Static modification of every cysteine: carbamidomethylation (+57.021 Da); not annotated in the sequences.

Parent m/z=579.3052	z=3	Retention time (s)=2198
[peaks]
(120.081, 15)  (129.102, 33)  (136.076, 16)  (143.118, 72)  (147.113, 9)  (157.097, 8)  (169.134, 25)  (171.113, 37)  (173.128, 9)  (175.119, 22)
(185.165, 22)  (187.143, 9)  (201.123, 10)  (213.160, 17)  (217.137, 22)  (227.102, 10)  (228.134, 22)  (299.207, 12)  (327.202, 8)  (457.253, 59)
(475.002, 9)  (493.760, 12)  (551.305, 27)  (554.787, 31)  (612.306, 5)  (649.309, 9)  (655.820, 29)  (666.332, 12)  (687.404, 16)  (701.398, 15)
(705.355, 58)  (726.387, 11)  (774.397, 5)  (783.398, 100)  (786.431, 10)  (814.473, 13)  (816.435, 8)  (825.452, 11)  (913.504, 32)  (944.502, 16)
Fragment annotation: 783.40 y14²⁺; 143.12 a2; 705.36 y12²⁺; 171.11 b2; 129.10 int VG-CO; 554.79 y9²⁺; 655.82 y11²⁺; 551.31 y4; 185.17 int LV-CO; 175.12 y1; 228.13 b3; 213.16 int LV; 136.08 immonium Y; 299.21 a4; 666.33 y5; 649.31 y5-NH3; 327.20 b4; 157.10 int VG; 612.31 y10²⁺; 774.40 y14-H2O²⁺
Likeliest peptide: AVGVVSDTELVN[+0.9840]GYRR
P(correct): 98%
Mods: deamidation on N12; Elemental formula: C74H122N22O26; Calculated mass: 1734.8901 Da; Error: +2.1 ppm; Matched intensity: 63%; Cleavages seen: 9 of 15; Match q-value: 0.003; Protein's organism: Frankia alni; Observed mass: 1734.894 Da

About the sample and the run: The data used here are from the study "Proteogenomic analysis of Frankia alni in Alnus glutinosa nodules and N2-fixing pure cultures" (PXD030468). The material is from Frankia alni. Proteogenomic comparison of the nitrogen-fixing actinobacterium Frankia alni in symbiosis (Alnus glutinosa root nodules, 21 days after inoculation) with nitrogen-replete pure cultures grown on propionate and ammonium. Proteins were quantified by spectral counting to find those more or less abundant in nodules. Conditions of this sample: strain: ACN14a. The protease here was trypsin. The instrument was Q Exactive HF.